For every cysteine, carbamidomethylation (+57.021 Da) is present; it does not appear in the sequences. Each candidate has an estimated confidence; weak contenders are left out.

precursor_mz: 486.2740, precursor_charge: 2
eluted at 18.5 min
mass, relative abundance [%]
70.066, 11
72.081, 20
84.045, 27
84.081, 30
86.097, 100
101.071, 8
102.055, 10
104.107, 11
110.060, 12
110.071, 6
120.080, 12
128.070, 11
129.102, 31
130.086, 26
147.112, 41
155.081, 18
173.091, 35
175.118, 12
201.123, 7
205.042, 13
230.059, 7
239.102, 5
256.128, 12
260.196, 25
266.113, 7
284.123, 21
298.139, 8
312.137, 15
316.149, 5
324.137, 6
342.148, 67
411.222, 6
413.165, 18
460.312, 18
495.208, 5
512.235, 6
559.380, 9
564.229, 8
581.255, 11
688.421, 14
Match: [Delta:H(2)C(2)]-EQEVSILK
Confidence in the match: 0.90
Other candidates: none close
Mods: an acetaldehyde adduct on the N-terminus
Monoisotopic mass: 970.5335 Da
Precursor error: -0.1 ppm
Intensity explained: 66%
Cleavages seen: 5 of 7
Fragment matches:
immonium L/I 86.10
y1 147.11
y1-18 129.10
immonium K-17 84.08
immonium E-18 84.05
y1-17 130.09
y2 260.20
b2 284.12
immonium V 72.08
y4 460.31
b3 413.17
y6 688.42
a2 256.13
a1 128.07
b5-18 581.26
immonium E 102.06
y5 559.38
EVS-18 internal 298.14
immonium Q 101.07
SI internal 201.12
b2-18 266.11
b4 512.24
b4-17 495.21
EVS internal 316.15

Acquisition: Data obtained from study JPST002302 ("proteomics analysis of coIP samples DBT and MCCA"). The sample was sourced from Mus musculus. Sample details: genotype: wild type; treatment: anti-MCCA antibody pull-down. Proteolytic enzyme: trypsin. Measured on Q Exactive (HCD).